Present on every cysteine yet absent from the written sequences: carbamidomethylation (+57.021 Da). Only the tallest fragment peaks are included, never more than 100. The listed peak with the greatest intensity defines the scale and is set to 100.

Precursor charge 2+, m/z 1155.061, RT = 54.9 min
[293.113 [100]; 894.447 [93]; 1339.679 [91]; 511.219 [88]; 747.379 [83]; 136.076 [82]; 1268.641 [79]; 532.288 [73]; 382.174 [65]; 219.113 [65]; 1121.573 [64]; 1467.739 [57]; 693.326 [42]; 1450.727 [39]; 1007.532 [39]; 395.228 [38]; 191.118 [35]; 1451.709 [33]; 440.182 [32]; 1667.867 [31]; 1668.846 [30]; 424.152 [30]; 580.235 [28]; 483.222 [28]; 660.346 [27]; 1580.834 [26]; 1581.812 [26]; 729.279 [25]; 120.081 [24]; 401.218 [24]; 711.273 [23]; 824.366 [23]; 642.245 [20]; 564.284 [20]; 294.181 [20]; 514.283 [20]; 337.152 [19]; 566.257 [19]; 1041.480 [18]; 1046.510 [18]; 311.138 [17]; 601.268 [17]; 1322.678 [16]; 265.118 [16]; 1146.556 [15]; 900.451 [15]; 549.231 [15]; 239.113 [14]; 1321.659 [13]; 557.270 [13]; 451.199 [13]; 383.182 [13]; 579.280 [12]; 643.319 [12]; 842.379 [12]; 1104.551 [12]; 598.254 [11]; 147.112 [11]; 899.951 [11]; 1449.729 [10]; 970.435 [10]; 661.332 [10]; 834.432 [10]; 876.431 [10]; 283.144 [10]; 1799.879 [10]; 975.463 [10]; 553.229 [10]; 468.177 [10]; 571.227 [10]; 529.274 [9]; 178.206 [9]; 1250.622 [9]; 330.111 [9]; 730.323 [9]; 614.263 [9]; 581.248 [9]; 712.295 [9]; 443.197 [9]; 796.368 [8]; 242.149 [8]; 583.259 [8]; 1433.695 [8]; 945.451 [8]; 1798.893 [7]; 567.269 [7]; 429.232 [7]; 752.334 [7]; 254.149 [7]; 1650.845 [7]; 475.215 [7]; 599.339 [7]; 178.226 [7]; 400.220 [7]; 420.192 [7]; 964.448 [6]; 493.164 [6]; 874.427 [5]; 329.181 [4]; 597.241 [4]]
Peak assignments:
147.112: y(1) +K
294.181: y(2) +F
395.228: y(3) +T
532.288: y(4) +H
660.346: y(5) +Q
747.379: y(6) +S
894.447: y(7) +F
1007.532: y(8) +I
1121.573: y(9) +N
1268.641: y(10) +F
1339.679: y(11) +A
1467.739: y(12) +Q
1580.834: y(13) +L
1667.867: y(14) +S
834.432: y(14)++
1798.893: y(15) +M
899.951: y(15)++
219.113: b(2) +AF
382.174: b(3) +Y
511.219: b(4) +E
842.379: b(7) +MSL
970.435: b(8) +Q
1041.480: b(9) +A
514.283: y(4)-H2O
643.319: y(5)-NH3
876.431: y(7)-H2O
1104.551: y(9)-NH3
1250.622: y(10)-H2O
1321.659: y(11)-H2O
661.332: y(11)-H2O++
1449.729: y(12)-H2O
824.366: b(7)-H2O
191.118: a(2)
483.222: a(4)
239.113: int. HT
242.149: int. LQ
265.118: int. YE-CO
283.144: int. FY-CO
293.113: int. YE
311.138: int. FY
329.181: int. SLQ
400.220: int. SLQA
424.152: int. YEM
440.182: int. FYE
571.227: int. FYEM
120.081: Imm-F
136.076: Imm-Y
383.182: b(3) iso1
900.451: y(15)++ iso1
1322.678: y(11)-H2O iso1
1581.812: y(13) iso1
1668.846: y(14) iso1
1799.879: y(15) iso1
Top candidate: AFYEMSLQAFNIFSQHTFK
Reliability: 99%
PTMs: none
Backbone bonds with an ion: 17 of 18
Neutral mass: 2308.107 Da
Order not fixed by the main ion series: A1-F2

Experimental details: Instrument: Orbitrap Fusion ETD; fragmentation: HCD. These are synthetic peptides, not a digest.